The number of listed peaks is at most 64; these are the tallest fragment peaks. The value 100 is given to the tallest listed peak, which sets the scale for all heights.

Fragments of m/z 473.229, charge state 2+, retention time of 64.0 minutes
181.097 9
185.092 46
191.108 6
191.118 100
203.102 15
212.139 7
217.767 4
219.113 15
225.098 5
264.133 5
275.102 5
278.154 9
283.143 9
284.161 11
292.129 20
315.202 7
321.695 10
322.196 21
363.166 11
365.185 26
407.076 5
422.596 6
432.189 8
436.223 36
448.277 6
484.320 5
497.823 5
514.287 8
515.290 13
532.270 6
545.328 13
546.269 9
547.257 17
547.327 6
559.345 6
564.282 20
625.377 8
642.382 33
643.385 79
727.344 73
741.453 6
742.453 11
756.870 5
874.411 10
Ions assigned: 278.154 (y2) | 365.185 (y3) | 436.223 (y4) | 564.282 (y5) | 727.344 (y6) | 874.411 (y7) | 219.113 (b2) | 546.269 (y5-H2O) | 547.257 (y5-NH3) | 191.118 (a2) | 264.133 (internal YQ-CO) | 292.129 (internal YQ) | 363.166 (internal YQA)
Rank 1: AFYQASMK
Chance of being right: 99%
Could also be: none found
Mods: none | Explained intensity: 48% | Cleavages seen: 6 of 7 | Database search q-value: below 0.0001 | Protein match: Elongation factor P (efp, Q8KG11) | Protein positions: 35-42 | Order not shown by the fragments: M7-K8
Another precursor seems to contribute: TTVPPSLTK/2 at m/z 472.28, with 203.102 (b2) | 448.277 (y4) | 545.328 (y5) | 642.382 (y6) | 741.453 (y7)

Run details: The specimen is from Chlorobaculum tepidum TLS. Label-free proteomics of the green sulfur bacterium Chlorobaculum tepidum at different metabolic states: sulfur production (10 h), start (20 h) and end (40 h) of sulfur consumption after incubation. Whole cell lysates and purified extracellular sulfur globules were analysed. Experimental condition: material: whole cell lysate; time: 40 hours post incubation. Peptides were generated by digestion with trypsin. Fragmentation mode: HCD.